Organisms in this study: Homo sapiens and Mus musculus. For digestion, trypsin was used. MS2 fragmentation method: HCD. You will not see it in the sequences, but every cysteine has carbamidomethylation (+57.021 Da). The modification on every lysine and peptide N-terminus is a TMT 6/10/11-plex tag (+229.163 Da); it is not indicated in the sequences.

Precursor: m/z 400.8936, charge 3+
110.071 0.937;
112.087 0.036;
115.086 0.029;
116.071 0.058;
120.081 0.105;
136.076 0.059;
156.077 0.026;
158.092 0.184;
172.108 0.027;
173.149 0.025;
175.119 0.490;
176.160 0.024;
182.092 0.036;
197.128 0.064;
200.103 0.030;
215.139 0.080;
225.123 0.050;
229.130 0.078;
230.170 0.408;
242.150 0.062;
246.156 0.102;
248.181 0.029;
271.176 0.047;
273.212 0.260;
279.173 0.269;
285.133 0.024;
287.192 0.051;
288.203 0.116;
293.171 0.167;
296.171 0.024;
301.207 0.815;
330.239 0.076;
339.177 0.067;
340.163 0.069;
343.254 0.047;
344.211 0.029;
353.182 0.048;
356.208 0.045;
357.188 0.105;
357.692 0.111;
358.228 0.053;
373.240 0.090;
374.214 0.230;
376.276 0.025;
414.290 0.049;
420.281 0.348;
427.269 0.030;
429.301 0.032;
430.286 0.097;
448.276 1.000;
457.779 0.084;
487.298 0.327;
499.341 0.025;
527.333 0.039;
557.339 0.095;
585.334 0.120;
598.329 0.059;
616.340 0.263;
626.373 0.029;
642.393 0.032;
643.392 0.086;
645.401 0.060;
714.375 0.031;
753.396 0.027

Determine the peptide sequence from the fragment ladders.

Converting the precursor at m/z 400.8936 (3+) to neutral mass gives 1199.659 Da.

y series, reading in from the C-terminus, initial value water plus a proton (19.018):
y1 175.119: +156.101 = R
y2 246.156: +71.037 = A
y3 374.214: +128.058 = Q
y4 487.298: +113.084 = L/I
y5 616.340: +129.042 = E
y6 753.396: +137.056 = H
How far from the last y ion to MH+? 447.27 = a mass that would fit A + F, after taking off the terminal +229.16

b series, read from the N-terminus, starting from a proton (1.007):
b1 301.207: +300.200 = A with the terminal +229.16
b2 448.276: +147.069 = F
b3 585.334: +137.058 = H
b4 714.375: +129.041 = E

The spectrum is assigned to AFHEIQAR, calculated mass 1199.661 Da. Caveat: nothing in these steps tells L from I.

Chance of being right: 99%
Assignments: 448.276 b2, 110.071 Imm-H, 301.207 b1, 175.119 y1, 230.170 whole tag, 420.281 a2, 487.298 y4, 616.340 y5, 273.212 a1, 374.214 y3, 158.092 y1-NH3, 293.171 b3++, 585.334 b3, 357.692 b4++, 120.081 Imm-F, 357.188 y3-NH3, 246.156 y2, 557.339 a3, 229.130 y2-NH3, 242.150 int. IQ, 598.329 y5-H2O, 112.087 Imm-R-NH3, 714.375 b4, 200.103 int. QA, 172.108 int. QA-CO, 753.396 y6, 285.133 int. FH